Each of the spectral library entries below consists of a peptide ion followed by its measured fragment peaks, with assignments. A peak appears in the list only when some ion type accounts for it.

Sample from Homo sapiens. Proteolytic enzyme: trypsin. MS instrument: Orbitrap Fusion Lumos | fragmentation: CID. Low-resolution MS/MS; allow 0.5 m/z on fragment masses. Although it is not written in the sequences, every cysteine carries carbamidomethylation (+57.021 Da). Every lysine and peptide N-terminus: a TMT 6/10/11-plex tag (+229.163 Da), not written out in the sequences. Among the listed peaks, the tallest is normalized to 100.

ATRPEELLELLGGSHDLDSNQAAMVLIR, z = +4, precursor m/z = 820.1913
500.42	16	y4
631.51	17	y5
635.16	20	b9++
688.08	48	b17+++
702.50	24	y6
726.35	100	b18+++
755.50	16	y7-H2O or b19+++
773.44	28	y7
776.63	28	b12++
793.31	32	b20+++
848.65	13	b14++
883.50	65	y8-H2O or b23+++
1102.62	27	y10
1217.64	14	y11
Estimated confidence: 98%

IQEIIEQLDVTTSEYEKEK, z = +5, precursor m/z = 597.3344
343.29	22	b1
376.30	20	y1
431.99	56	y3++
471.38	17	b2
496.49	55	y4++
505.26	29	y2
572.51	11	a3
642.53	42	y6++
656.61	13	b9++
686.08	47	y7++
713.57	82	b4
714.52	45	b4 isotope
720.06	97	y14+++
747.67	12	b11-H2O++
756.63	18	b11++
757.77	100	y15+++
787.12	24	y9++
826.61	35	b5
827.54	19	b5 isotope
Estimated confidence: 99%

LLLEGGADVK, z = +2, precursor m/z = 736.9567
343.42	21	b1
376.32	18	y1
456.47	21	b2
475.36	93	y2
569.41	36	b3
698.58	72	b4
718.52	17	y5
728.13	38	parent-H2O++
775.57	52	y6
812.64	15	b6
883.68	11	b7
886.54	17	y7-H2O
904.56	23	y7
998.70	100	b8
1017.66	32	y8
1130.79	47	y9
Estimated confidence: 99%

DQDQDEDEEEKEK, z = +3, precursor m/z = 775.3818
345.32	9	b1
376.40	15	y1
431.93	19	y3++
496.50	22	y4++
505.36	9	y2
561.05	24	y5++
588.41	50	b3
589.41	11	b3 isotope
625.55	100	y6++
683.17	23	y7++
747.60	57	y8++
769.66	26	parent-H2O+++
831.46	34	b5
832.45	10	b5 isotope
860.22	32	y10-H2O++
869.17	40	y10++
960.51	11	b6
975.16	19	b12++
990.77	12	y12++
1075.59	70	b7
1076.66	46	b7 isotope
1333.58	10	b9
1334.52	7	b9 isotope
1462.80	7	b10
Estimated confidence: 99%

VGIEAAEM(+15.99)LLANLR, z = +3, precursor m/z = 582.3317
288.26	11	y2
402.29	24	y3
423.86	10	y7++
450.30	13	b7++
473.35	53	y4
474.31	10	y4 isotope
488.50	9	y8++
523.85	100	y9++ or b8++
559.50	6	y10++
568.46	17	y5-H2O
576.51	11	parent-H2O+++
636.91	54	b10++
663.46	6	b11-H2O++
672.44	30	b11++
699.42	21	y6 or b5
770.59	13	b6
786.10	40	b13++
846.60	6	y7
899.64	7	b7
1046.53	9	b8 or y9
Estimated confidence: 99%